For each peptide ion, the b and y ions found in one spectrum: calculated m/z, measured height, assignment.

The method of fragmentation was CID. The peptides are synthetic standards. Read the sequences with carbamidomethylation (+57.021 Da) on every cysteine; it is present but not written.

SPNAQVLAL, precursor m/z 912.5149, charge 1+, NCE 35
[299.135, 1] b3+
[316.223, 1] y3+
[370.172, 4] b4+
[415.292, 1] y4+
[498.231, 15] b5+
[543.350, 3] y5+
[597.299, 51] b6+
[614.387, 2] y6+
[710.383, 62] b7+
[728.430, 3] y7+
[781.420, 100] b8+
[825.483, 1] y8+

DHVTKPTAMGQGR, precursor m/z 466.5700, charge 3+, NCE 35
[175.119, 1] y1+
[209.114, 1] y4++
[227.108, 1] b4++
[232.140, 3] y2+
[253.093, 83] b2+
[274.634, 4] y5++
[291.156, 1] b5++
[310.153, 1] y6++
[339.682, 2] b6++
[352.162, 33] b3+
[360.199, 5] y3+
[390.206, 4] b7++
[409.203, 29] y8++
[417.220, 67] y4+
[425.725, 11] b8++
[453.209, 13] b4+
[473.250, 17] y9++
[491.245, 8] b9++
[519.755, 4] b10++
[523.774, 64] y10++
[548.261, 37] y5+
[573.308, 100] y11++
[581.304, 5] b5+
[583.785, 1] b11++
[612.296, 1] b12++
[619.298, 23] y6+
[678.357, 1] b6+
[720.346, 8] y7+
[779.405, 1] b7+
[817.398, 44] y8+
[850.442, 2] b8+
[945.493, 1] y9+
[981.482, 1] b9+

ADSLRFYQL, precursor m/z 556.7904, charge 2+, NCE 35
[187.071, 1] b2+
[260.160, 7] y2+
[272.148, 1] b5++
[274.103, 1] b3+
[387.187, 1] b4+
[420.242, 1] y6++
[423.224, 3] y3+
[427.214, 3] b7++
[463.758, 9] y7++
[491.243, 100] b8++
[521.272, 1] y8++
[543.289, 7] b5+
[570.292, 3] y4+
[690.357, 6] b6+
[726.393, 4] y5+
[839.477, 1] y6+
[853.420, 20] b7+
[926.509, 4] y7+
[981.479, 11] b8+
[1041.536, 1] y8+

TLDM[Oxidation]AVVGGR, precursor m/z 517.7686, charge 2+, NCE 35
[175.119, 10] y1+
[215.139, 19] b2+
[232.140, 5] y2+
[289.162, 56] y3+
[330.166, 9] b3+
[388.230, 67] y4+
[410.703, 37] y8++
[467.245, 7] y9++
[477.201, 11] b4+
[487.299, 27] y5+
[548.238, 9] b5+
[558.336, 23] y6+
[647.307, 35] b6+
[705.371, 18] y7+
[746.375, 25] b7+
[803.397, 5] b8+
[820.398, 100] y8+
[860.418, 3] b9+

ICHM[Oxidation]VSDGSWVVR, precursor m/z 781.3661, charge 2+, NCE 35
[274.122, 4] b2+
[274.187, 4] y2+
[352.198, 1] y6++
[373.256, 3] y3+
[411.181, 10] b3+
[430.175, 1] b7++
[453.227, 4] y8++
[502.202, 1] b9++
[502.762, 1] y9++
[558.216, 8] b4+
[559.335, 18] y4+
[576.279, 2] y10++
[595.242, 1] b10++
[644.776, 100] b11++
[644.809, 100] y11++
[646.367, 5] y5+
[657.285, 15] b5+
[694.310, 1] b12++
[703.389, 29] y6+
[724.824, 10] y12++
[744.317, 5] b6+
[818.416, 8] y7+
[859.344, 12] b7+
[905.448, 38] y8+
[916.365, 2] b8+
[1003.397, 3] b9+
[1004.516, 27] y9+
[1151.551, 20] y10+
[1189.476, 3] b10+
[1288.545, 13] b11+
[1288.610, 13] y11+
[1387.613, 5] b12+
[1448.641, 1] y12+

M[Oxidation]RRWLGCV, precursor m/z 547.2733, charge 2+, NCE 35
[278.117, 34] y2+
[304.144, 8] b2+
[323.666, 12] b4++
[335.138, 33] y3+
[380.208, 52] b5++
[408.719, 45] b6++
[448.222, 67] y4+
[460.245, 33] b3+
[473.756, 22] y7++
[488.734, 100] b7++
[634.302, 21] y5+
[646.324, 2] b4+
[759.408, 2] b5+
[790.403, 24] y6+
[816.430, 2] b6+
[976.460, 3] b7+

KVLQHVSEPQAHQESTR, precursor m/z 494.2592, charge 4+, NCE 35
[171.131, 1] b3++
[175.119, 1] y1+
[182.103, 1] y3++
[228.171, 1] b2+
[235.160, 1] b4++
[246.624, 1] y4++
[264.829, 1] b7+++
[276.167, 1] y2+
[303.690, 9] b5++
[310.654, 1] y5++
[319.490, 1] y8+++
[340.194, 1] b9+++
[341.255, 1] b3+
[351.841, 4] y9+++
[353.224, 15] b6++
[363.199, 3] y3+
[379.183, 6] y6++
[382.880, 1] b10+++
[396.740, 3] b7++
[406.559, 1] b11+++
[414.702, 2] y7++
[452.246, 13] b12+++
[456.888, 8] y12+++
[461.261, 7] b8++
[469.313, 2] b4+
[502.575, 8] y13+++
[509.788, 2] b9++
[527.257, 63] y9++
[537.946, 1] b14+++
[545.261, 2] y14+++
[573.817, 2] b10++
[582.955, 16] y15+++
[591.779, 4] y10++
[600.639, 5] b16+++
[606.372, 22] b5+
[609.336, 4] b11++
[620.300, 9] y5+
[635.295, 100] y11++
[677.865, 1] b12++
[684.829, 19] y12++
[705.441, 1] b6+
[741.894, 1] b13++
[753.358, 6] y13++
[757.359, 4] y6+
[792.473, 1] b7+
[817.388, 1] y14++
[828.396, 3] y7+
[849.932, 1] b15++
[921.515, 1] b8+
[923.464, 1] y16++
[956.454, 1] y8+
[1018.568, 1] b9+
[1053.507, 1] y9+
[1146.627, 1] b10+
[1217.664, 1] b11+
[1269.582, 1] y11+

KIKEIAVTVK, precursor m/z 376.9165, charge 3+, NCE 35
[123.594, 1] y2++
[147.113, 21] y1+
[174.118, 2] y3++
[223.652, 14] y4++
[242.186, 13] b2+
[246.181, 9] y2+
[250.166, 7] b4++
[259.171, 10] y5++
[306.708, 19] b5++
[315.713, 10] y6++
[342.226, 19] b6++
[347.229, 84] y3+
[370.281, 5] b3+
[380.234, 1] y7++
[391.760, 8] b7++
[442.284, 9] b8++
[444.282, 20] y8++
[446.297, 100] y4+
[491.818, 8] b9++
[499.324, 7] b4+
[500.824, 95] y9++
[517.334, 77] y5+
[612.408, 5] b5+
[630.419, 9] y6+
[683.445, 4] b6+
[759.461, 9] y7+
[782.513, 3] b7+
[883.561, 2] b8+
[887.556, 1] y8+

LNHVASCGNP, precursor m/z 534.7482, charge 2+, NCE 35
[228.134, 1] b2+
[230.114, 2] y2+
[268.153, 1] b5++
[287.135, 3] y3+
[365.193, 3] b3+
[391.684, 1] b7++
[420.195, 4] b8++
[421.185, 1] y8++
[447.166, 8] y4+
[464.262, 7] b4+
[477.217, 100] b9++
[605.235, 5] y6+
[622.331, 7] b6+
[704.303, 4] y7+
[782.361, 6] b7+
[839.383, 6] b8+
[841.362, 2] y8+
[953.426, 93] b9+
[955.405, 5] y9+

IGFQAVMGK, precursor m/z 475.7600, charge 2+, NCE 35
[147.113, 4] y1+
[171.113, 12] b2+
[204.134, 22] y2+
[217.625, 1] y4++
[253.144, 1] y5++
[317.173, 2] y6++
[318.181, 11] b3+
[335.175, 51] y3+
[390.707, 86] y7++
[419.218, 5] y8++
[434.243, 28] y4+
[446.240, 20] b4+
[505.280, 57] y5+
[517.277, 10] b5+
[616.345, 30] b6+
[633.339, 52] y6+
[747.386, 21] b7+
[780.407, 67] y7+
[804.407, 5] b8+
[837.429, 100] y8+

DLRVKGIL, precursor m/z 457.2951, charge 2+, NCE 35
[132.102, 1] y1+
[229.118, 1] b2+
[245.186, 1] y2+
[265.189, 1] y5++
[302.207, 1] y3+
[306.695, 1] b5++
[335.206, 1] b6++
[343.240, 4] y6++
[385.219, 5] b3+
[391.748, 24] b7++
[399.782, 100] y7++
[430.302, 2] y4+
[484.288, 3] b4+
[529.371, 1] y5+
[612.383, 21] b5+
[669.404, 4] b6+
[685.472, 1] y6+
[782.488, 3] b7+
[798.556, 1] y7+